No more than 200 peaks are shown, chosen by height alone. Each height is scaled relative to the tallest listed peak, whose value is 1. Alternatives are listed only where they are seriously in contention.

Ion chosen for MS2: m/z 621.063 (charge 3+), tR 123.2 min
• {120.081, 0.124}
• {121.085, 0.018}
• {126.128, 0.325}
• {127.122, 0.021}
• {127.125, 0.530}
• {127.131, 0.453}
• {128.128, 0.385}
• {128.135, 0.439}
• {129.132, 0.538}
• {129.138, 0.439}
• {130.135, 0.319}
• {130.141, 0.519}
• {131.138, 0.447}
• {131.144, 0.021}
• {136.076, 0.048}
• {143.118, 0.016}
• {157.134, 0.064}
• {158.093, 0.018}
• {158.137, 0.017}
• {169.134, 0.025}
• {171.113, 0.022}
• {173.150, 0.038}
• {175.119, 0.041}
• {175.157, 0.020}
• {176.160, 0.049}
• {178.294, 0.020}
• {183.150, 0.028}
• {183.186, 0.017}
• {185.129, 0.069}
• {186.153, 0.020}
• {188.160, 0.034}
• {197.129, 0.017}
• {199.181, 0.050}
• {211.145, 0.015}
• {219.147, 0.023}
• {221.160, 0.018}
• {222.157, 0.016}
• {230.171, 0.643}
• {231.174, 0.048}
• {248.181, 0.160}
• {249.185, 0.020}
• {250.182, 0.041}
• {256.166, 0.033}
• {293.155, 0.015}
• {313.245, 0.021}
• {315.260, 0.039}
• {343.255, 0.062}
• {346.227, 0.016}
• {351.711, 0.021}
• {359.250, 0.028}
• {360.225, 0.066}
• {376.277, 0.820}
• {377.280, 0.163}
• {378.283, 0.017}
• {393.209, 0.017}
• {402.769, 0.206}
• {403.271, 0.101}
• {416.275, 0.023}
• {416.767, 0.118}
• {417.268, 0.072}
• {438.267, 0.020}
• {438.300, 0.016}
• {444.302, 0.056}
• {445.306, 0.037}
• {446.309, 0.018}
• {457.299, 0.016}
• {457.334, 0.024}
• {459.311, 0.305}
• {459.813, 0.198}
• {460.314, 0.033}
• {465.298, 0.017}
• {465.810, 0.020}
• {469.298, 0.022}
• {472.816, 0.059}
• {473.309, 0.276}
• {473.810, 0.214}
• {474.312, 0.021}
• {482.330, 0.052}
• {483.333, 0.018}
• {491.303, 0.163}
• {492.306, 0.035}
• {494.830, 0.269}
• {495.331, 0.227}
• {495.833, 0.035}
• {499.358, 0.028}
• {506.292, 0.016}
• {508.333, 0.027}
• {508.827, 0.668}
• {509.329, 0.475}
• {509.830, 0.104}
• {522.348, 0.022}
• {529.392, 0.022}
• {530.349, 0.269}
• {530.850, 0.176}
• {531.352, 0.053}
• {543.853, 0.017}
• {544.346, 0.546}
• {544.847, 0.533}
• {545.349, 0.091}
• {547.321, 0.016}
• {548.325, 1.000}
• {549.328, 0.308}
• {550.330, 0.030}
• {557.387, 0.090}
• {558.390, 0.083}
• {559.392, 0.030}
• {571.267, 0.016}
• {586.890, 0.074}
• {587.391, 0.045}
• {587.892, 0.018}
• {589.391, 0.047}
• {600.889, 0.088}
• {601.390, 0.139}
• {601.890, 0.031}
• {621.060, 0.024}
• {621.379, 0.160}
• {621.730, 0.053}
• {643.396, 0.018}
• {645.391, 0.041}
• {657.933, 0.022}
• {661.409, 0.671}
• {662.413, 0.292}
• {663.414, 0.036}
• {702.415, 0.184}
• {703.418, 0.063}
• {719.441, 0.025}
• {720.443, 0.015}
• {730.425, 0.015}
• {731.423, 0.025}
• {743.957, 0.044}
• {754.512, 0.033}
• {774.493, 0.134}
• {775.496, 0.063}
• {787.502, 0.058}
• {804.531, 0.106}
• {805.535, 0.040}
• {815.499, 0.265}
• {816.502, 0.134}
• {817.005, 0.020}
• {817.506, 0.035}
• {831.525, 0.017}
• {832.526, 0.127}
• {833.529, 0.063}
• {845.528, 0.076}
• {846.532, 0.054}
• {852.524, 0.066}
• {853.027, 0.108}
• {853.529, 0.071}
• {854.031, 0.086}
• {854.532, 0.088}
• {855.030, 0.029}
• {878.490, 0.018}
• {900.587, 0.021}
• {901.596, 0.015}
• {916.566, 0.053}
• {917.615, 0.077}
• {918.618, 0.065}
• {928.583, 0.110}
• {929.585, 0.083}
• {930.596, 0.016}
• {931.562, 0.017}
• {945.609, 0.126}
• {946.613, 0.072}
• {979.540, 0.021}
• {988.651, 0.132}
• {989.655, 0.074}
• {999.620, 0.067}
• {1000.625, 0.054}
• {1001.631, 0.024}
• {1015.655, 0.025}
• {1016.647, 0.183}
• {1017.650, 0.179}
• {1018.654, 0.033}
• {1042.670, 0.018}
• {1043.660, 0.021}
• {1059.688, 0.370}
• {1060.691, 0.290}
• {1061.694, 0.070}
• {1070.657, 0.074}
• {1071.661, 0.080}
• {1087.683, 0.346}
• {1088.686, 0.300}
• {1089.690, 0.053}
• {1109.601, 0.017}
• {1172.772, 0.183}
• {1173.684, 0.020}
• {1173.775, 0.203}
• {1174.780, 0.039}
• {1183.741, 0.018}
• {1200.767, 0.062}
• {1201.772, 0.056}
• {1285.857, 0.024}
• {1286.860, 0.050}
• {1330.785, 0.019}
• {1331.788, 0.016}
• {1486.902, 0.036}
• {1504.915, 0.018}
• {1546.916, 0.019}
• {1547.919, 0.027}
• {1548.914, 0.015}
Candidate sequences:
#1 [TMT6plex]-LRYGLLAAILGDK[TMT6plex], probability 0.99
Modified residues: a TMT 6/10/11-plex tag on the N-terminus and a TMT 6/10/11-plex tag on K13
Monoisotopic mass: 1860.1602 Da
Share of listed intensity explained: 78%
Bonds covered: 11 of 12
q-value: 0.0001
Protein match: NADH dehydrogenase [ubiquinone] 1 alpha subcomplex subunit 10, mitochondrial (Ndufa10, Q99LC3)
Measured neutral mass: 1860.167 Da
Peak annotations: 126.128: reporter | 127.122: reporter | 127.125: reporter | 127.131: reporter | 128.128: reporter | 128.135: reporter | 129.132: reporter | 129.138: reporter | 130.135: reporter | 130.141: reporter | 131.138: reporter | 131.144: reporter | 136.076: imm Y | 143.118: GL-CO internal | 157.134: LA-CO internal | 158.137: LA-CO internal 13C | 171.113: GL internal | 185.129: LA internal | 230.171: tag ion | 231.174: tag ion 13C | 250.182: b2++ | 256.166: LAA internal | 315.260: a1 | 343.255: b1 | 351.711: b4-NH3++ | 359.250: y1-NH3 | 360.225: b4++ | 376.277: y1 | 377.280: y1 13C | 378.283: y1 13C2 | 416.767: b5++ | 417.268: b5++ 13C | 473.309: b6++ | 473.810: b6++ 13C | 474.312: b6++ 13C2 | 482.330: b2-NH3 | 483.333: b2-NH3 13C | 491.303: y2 | 492.306: y2 13C | 499.358: b2 | 508.827: b7++ | 509.329: b7++ 13C | 509.830: b7++ 13C2 | 544.346: b8++ | 544.847: b8++ 13C | 545.349: b8++ 13C2 | 548.325: y3 | 549.328: y3 13C | 550.330: y3 13C2 | 600.889: b9++ | 621.060: precursor+++ | 643.396: y4-H2O | 645.391: b3-NH3 | 661.409: y4 | 662.413: y4 13C | 663.414: y4 13C2 | 702.415: b4-NH3 | 703.418: b4-NH3 13C | 719.441: b4 | 720.443: b4 13C | 774.493: y5 | 775.496: y5 13C | 804.531: a5 | 805.535: a5 13C | 815.499: b5-NH3 | 816.502: b5-NH3 13C | 817.506: b5-NH3 13C2 | 832.526: b5 | 833.529: b5 13C | 845.528: y6 | 846.532: y6 13C | 916.566: y7 | 917.615: a6 | 918.618: a6 13C | 928.583: b6-NH3 | 929.585: b6-NH3 13C | 930.596: b6-NH3 13C2 | 945.609: b6 | 946.613: b6 13C | 988.651: a7 | 989.655: a7 13C | 999.620: b7-NH3 | 1000.625: b7-NH3 13C | 1001.631: b7-NH3 13C2 | 1016.647: b7 | 1017.650: b7 13C | 1018.654: b7 13C2 | 1059.688: a8 | 1060.691: a8 13C | 1061.694: a8 13C2 | 1070.657: b8-NH3 | 1071.661: b8-NH3 13C | 1087.683: b8 | 1088.686: b8 13C | 1089.690: b8 13C2 | 1172.772: a9 | 1173.775: a9 13C | 1174.780: a9 13C2 | 1183.741: b9-NH3 | 1200.767: b9 | 1201.772: b9 13C

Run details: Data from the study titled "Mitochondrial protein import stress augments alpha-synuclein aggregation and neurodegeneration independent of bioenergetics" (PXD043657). The sample under study is from Mus musculus. Sample conditions: material: spinal cord, Triton X-100 insoluble fraction; extract: 0.5% Triton X-100 insoluble fraction. Proteins were subjected to digestion with trypsin. MS/MS acquired on Orbitrap Fusion Lumos.